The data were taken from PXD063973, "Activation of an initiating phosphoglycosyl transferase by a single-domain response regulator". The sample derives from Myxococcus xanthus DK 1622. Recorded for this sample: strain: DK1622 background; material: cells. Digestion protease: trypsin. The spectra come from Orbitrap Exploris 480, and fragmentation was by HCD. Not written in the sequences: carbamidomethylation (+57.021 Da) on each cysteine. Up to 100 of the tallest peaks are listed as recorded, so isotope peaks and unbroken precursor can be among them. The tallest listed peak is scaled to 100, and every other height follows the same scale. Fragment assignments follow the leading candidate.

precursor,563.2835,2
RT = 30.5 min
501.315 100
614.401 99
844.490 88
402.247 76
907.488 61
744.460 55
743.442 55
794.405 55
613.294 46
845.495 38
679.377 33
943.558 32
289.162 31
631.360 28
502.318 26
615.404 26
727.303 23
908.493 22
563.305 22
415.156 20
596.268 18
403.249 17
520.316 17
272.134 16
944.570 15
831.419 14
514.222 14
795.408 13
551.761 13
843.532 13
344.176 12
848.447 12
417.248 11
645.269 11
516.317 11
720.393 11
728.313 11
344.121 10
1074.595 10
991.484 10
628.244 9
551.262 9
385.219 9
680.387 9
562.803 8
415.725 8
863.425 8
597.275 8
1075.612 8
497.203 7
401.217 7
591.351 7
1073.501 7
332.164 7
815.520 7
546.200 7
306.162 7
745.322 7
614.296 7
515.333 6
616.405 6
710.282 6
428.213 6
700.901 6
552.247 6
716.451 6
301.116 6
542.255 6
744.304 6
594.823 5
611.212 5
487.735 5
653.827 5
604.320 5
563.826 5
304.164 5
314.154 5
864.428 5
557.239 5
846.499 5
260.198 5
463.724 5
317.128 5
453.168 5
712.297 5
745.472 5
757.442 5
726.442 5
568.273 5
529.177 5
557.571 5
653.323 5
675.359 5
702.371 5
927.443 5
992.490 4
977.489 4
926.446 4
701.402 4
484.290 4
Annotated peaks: 304.164 [y2], 417.248 [y3], 516.317 [y4], 679.377 [y5], 794.405 [y6], 907.488 [y7], 332.164 [b3], 314.154 [b3-H2O], 795.408 [y6 isotope], 908.493 [y7 isotope]
Rank 1: SMLDYVLER, probability 90%
PTMs: none
Error: -1.0 ppm
Intensity explained: 14%
Bond coverage: 6 of 8
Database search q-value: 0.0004
Taxon: Myxococcus xanthus
Observed mass: 1124.552 Da
Another precursor seems to contribute: VVNDNAMVTELVLNR, 3+, precursor 562.97. Ions: 289.162 [y2], 402.247 [y3], 428.213 [b4], 501.315 [y4], 542.255 [b5], 613.294 [b6], 614.401 [y5], 743.442 [y6], 844.490 [y7], 943.558 [y8], 1073.501 [b10], 1074.595 [y9]